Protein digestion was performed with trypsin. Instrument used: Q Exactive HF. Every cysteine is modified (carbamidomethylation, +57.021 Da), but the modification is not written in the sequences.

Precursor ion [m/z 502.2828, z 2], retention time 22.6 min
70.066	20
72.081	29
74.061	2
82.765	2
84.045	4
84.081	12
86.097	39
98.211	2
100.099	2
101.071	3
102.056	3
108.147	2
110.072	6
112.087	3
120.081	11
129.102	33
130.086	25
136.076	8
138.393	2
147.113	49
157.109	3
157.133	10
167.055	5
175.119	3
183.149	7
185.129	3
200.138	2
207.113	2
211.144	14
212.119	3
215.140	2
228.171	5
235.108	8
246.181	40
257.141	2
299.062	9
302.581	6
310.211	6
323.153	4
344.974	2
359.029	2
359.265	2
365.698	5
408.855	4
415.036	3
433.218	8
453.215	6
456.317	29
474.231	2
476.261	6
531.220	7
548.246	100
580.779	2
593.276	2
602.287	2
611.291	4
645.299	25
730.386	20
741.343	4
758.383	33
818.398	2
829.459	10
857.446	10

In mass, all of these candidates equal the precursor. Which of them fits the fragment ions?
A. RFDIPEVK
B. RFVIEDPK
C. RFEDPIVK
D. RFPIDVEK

C fits best.

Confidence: confident, 99%
Fragment annotation: y1 at 147.113; y2 at 246.181; y3 at 359.265; y4 at 456.317; b3 at 433.218; b4 at 548.246; b5 at 645.299; b5(2+) at 323.153; b6 at 758.383; b7 at 857.446; y1-18 at 129.102; y1-17 at 130.086; y2-18 at 228.171; b4-17 at 531.220; a6 at 730.386; a7 at 829.459; int(PI-28) at 183.149; int(PI) at 211.144; int(PIV) at 310.211; immonium P at 70.066; immonium V at 72.081; immonium E-18 at 84.045; immonium K-17 at 84.081; immonium L/I at 86.097; immonium E at 102.056; immonium R-17 at 112.087; immonium F at 120.081